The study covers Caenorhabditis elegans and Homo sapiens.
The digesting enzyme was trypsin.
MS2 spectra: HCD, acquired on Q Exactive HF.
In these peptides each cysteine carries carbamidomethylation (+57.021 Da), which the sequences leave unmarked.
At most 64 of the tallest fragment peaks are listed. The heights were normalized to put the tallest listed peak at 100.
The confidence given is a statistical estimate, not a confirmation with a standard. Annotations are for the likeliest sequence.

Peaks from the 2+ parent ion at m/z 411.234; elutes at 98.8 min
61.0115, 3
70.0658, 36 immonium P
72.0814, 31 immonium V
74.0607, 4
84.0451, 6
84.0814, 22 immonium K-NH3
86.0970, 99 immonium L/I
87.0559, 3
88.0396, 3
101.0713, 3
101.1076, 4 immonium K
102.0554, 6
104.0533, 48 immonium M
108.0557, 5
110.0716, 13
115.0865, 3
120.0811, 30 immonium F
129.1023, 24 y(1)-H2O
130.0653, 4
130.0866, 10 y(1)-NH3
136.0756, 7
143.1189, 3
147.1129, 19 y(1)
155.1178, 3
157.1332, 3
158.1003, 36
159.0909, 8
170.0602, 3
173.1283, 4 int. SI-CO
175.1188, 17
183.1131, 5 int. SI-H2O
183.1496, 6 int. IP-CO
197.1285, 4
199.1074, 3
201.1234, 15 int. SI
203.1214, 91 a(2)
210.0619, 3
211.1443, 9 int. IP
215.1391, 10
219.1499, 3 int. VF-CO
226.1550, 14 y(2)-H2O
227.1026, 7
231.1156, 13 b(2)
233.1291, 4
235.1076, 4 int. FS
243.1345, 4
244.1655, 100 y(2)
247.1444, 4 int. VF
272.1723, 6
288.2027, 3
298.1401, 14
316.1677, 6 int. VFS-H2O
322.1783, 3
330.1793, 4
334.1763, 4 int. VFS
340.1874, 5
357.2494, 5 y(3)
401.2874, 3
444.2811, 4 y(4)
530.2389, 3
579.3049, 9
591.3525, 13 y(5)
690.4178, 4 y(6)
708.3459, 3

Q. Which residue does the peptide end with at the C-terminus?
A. Lysine [K].

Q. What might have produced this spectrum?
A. MVFSIPK
Certainty: high
Could also be: n/a

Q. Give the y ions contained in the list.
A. y1, y2, y3, y4, y5 and y6.

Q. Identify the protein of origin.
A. Gem-associated protein 2 (smi-1, Q9N405, Caenorhabditis elegans), residues 158 to 164.

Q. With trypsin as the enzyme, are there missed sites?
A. No missed sites.

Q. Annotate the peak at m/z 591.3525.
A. m/z 591.3525 corresponds to y(5), i.e. the last 5 residues (FSIPK), charge 1+.